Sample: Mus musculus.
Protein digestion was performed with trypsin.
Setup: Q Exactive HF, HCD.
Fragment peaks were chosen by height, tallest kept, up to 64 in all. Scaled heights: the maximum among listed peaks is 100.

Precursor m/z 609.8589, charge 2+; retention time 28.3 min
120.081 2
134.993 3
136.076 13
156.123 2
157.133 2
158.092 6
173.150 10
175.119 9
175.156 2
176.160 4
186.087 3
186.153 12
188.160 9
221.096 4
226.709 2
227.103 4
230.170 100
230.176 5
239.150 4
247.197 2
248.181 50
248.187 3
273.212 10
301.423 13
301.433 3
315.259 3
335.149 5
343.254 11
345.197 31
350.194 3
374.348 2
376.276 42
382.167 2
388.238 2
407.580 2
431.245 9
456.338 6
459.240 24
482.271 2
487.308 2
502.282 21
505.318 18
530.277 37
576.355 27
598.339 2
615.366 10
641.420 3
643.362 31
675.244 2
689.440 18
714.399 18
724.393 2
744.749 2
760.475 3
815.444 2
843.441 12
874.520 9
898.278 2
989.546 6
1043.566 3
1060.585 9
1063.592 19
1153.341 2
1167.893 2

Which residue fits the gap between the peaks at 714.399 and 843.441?
The gap comes to 129.042. The residue that fits is glutamate (E), residue mass 129.043.

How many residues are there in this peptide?
A total of 7 residues.

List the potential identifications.
[TMT6plex]-DNALAEK[TMT6plex] - almost certain, 99%

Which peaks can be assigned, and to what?
- 376.276: y1+
- 505.318: y2+
- 576.355: y3+
- 689.440: y4+
- 760.475: y5+
- 874.520: y6+
- 345.197: b1+
- 459.240: b2+
- 530.277: b3+
- 643.362: b4+
- 714.399: b5+
- 843.441: b6+
- 487.308: y2-H2O+
- 431.245: a2+
- 502.282: a3+
- 615.366: a4+
- 815.444: a6+
- 158.092: int. NA-CO
- 186.087: int. NA
- 230.170: intact tag

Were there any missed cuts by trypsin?
No missed sites.

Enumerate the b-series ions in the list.
b1, b2, b3, b4, b5 and b6.

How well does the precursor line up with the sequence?
theoretical_mz=609.8583; error=+0.9 ppm.

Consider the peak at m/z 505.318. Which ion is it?
The ion y2+ accounts for m/z 505.318: the last 2 residues (EK), charge 1+.